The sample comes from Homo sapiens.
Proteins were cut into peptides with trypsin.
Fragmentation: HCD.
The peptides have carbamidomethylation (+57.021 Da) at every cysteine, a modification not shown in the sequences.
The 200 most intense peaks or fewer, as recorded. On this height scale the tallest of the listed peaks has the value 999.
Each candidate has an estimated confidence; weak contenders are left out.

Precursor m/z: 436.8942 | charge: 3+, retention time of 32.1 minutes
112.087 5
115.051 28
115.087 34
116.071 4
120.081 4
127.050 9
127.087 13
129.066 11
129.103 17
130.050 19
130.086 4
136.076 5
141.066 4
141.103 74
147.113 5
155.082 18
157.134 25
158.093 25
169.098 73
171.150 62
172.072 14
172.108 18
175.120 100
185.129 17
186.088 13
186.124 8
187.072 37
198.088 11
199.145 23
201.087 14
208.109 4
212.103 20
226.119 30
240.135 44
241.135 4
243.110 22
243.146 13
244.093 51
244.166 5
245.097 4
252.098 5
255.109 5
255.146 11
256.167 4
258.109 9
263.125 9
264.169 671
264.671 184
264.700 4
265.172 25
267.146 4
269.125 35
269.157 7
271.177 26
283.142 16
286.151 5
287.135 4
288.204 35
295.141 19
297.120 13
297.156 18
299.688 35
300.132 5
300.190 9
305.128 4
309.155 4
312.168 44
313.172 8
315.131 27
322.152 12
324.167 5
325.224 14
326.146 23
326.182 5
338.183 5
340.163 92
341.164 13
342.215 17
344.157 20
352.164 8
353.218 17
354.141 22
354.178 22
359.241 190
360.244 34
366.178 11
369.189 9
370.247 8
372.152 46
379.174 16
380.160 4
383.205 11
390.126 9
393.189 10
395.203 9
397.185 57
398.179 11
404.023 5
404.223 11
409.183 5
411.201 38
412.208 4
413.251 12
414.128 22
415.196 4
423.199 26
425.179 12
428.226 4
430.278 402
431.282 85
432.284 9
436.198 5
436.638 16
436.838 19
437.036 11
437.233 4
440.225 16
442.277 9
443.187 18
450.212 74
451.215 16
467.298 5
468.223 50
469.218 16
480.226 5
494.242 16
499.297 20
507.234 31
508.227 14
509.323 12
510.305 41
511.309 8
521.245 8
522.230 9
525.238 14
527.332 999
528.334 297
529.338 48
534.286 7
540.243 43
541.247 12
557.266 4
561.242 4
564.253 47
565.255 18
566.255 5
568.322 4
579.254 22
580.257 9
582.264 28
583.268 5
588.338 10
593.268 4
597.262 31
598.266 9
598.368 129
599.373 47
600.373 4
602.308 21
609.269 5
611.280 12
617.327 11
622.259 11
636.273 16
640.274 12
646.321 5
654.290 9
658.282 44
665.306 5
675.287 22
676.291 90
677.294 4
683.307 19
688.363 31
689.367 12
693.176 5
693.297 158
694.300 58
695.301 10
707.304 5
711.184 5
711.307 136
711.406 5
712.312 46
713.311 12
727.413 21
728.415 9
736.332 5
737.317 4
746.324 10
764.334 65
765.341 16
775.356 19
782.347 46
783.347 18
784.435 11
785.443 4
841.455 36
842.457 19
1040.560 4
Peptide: GGGPAGAGGEAPAALR (prob. 99%)
Modifications: none; Molecular formula: C54H89N19O19; Precursor mass error: +2.0 ppm; Explained intensity: 80%; Bond coverage: 14 of 15; Source protein: Exosome complex component MTR3 (EXOSC6, Q5RKV6); Residues: 78-93; Stretches of unproven order: none
Peaks accounted for: 112.087 immonium R-NH3, 115.051 b2, 127.087 internal GP-CO, 129.066 internal AG, 141.103 internal PA-CO, 155.082 internal GP, 157.134 internal AL-CO, 158.093 y1-NH3, 169.098 internal PA, 172.072 b3, 175.120 y1, 185.129 internal AL, 186.088 internal GAG, 187.072 internal GE, 201.087 internal EA, 212.103 internal GGP, 226.119 internal GPA, 240.135 internal APA, 241.135 internal APA M+1, 243.110 internal GAGG, 244.093 internal GGE, 245.097 internal GGE M+1, 256.167 internal AAL, 258.109 internal GEA, 264.169 y5++, 264.671 y5++ M+1, 265.172 y5++ M+2, 269.125 b4, 271.177 y2-NH3, 283.142 internal GGPA, 288.204 y2, 297.156 internal PAGA, 299.688 y6++, 300.190 y6++ M+1, 312.168 a5, 313.172 a5 M+1, 315.131 internal AGGE, 322.152 b5-H2O, 340.163 b5, 341.164 b5 M+1, 342.215 y3-NH3, 353.218 internal PAAL, 354.178 internal PAGAG, 359.241 y3, 360.244 y3 M+1, 369.189 a6, 379.174 b6-H2O, 397.185 b6, 411.201 internal PAGAGG, 412.208 internal PAGAGG M+1, 413.251 y4-NH3, 430.278 y4, 431.282 y4 M+1, 432.284 y4 M+2, 440.225 a7, 450.212 b7-H2O, 451.215 b7-H2O M+1, 468.223 b7, 507.234 b8-H2O, 510.305 y5-NH3, 511.309 y5-NH3 M+1, 525.238 b8, 527.332 y5, 528.334 y5 M+1, 529.338 y5 M+2, 564.253 b9-H2O, 565.255 b9-H2O M+1, 566.255 b9-H2O M+2, 582.264 b9, 583.268 b9 M+1, 598.368 y6, 599.373 y6 M+1, 600.373 y6 M+2, 617.327 y15-H2O++, 693.297 b10-H2O, 694.300 b10-H2O M+1, 695.301 b10-H2O M+2, 711.307 b10, 712.312 b10 M+1, 713.311 b10 M+2, 727.413 y7, 728.415 y7 M+1, 764.334 b11-H2O, 765.341 b11-H2O M+1, 782.347 b11, 783.347 b11 M+1, 784.435 y8, 785.443 y8 M+1, 841.455 y9, 842.457 y9 M+1, 1040.560 y12